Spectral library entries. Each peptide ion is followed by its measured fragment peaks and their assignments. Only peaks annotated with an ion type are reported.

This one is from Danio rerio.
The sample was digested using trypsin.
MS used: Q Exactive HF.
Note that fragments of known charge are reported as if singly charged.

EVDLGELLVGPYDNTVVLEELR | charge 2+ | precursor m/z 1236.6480
175.119 | 2 (y1)
288.202 | 2 (y2)
300.154 | 5 (LGE internal)
344.147 | 1 (b3)
413.239 | 4 (LGEL internal)
415.184 | 3 (DLGE internal)
417.245 | 2 (y3)
439.220 | 2 (b4-H2O)
528.268 | 2 (y4-H2O)
546.290 | 2 (y4)
625.283 | 4 (b6-H2O)
641.351 | 4 (y5-H2O)
643.291 | 6 (b6)
659.370 | 3 (y5)
738.367 | 4 (b7-H2O)
740.417 | 3 (y6-H2O)
756.374 | 12 (b7)
758.435 | 3 (y6)
851.447 | 3 (b8-H2O)
869.462 | 11 (b8)
968.538 | 1 (b9)
1072.606 | 7 (y9)
1447.744 | 36 (y12)
1486.740 | 2 (y13-H2O)
1487.758 | 2 (y13-NH3)
1504.766 | 100 (y13)
1603.834 | 30 (y14)
1716.930 | 9 (y15)
Reliability: firm

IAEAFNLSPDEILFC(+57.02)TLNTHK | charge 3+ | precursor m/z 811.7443
185.129 | 32 (b2)
200.140 | 5 (NL-CO internal)
201.088 | 17 (AE internal)
228.134 | 8 (NL internal)
262.119 | 13 (FN internal)
272.124 | 13 (AEA internal)
314.170 | 25 (b3)
333.155 | 6 (AFN internal)
342.131 | 17 (PDE internal)
385.214 | 12 (b4)
429.162 | 12 (SPDE internal)
455.216 | 9 (PDEI internal)
499.263 | 12 (y4)
612.342 | 8 (y5)
646.314 | 6 (b6)
713.391 | 12 (y6)
846.420 | 6 (b8)
873.427 | 23 (y7)
1003.468 | 6 (y8-NH3)
1020.493 | 73 (y8)
1133.580 | 51 (y9)
1246.659 | 15 (y10)
1375.695 | 7 (y11)
1587.786 | 100 (y13)
1674.821 | 51 (y14)
Reliability: firm

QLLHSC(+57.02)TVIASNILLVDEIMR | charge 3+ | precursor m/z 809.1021
175.120 | 10 (y1)
185.166 | 5 (VI-CO internal)
213.161 | 5 (VI internal)
242.149 | 8 (b2)
254.150 | 6 (IAS-H2O internal)
272.161 | 7 (IAS internal)
306.159 | 5 (y2)
548.286 | 21 (y4)
663.316 | 32 (y5)
762.385 | 74 (y6)
875.466 | 67 (y7)
921.464 | 14 (b8-H2O)
922.448 | 10 (b8-NH3)
939.472 | 50 (b8)
988.550 | 100 (y8)
1034.529 | 9 (b9-H2O)
1052.559 | 33 (b9)
1101.627 | 8 (y9)
1123.600 | 10 (b10)
1302.696 | 6 (y11)
1306.661 | 16 (b12-H2O)
1324.661 | 10 (b12)
1437.758 | 10 (b13)
Reliability: firm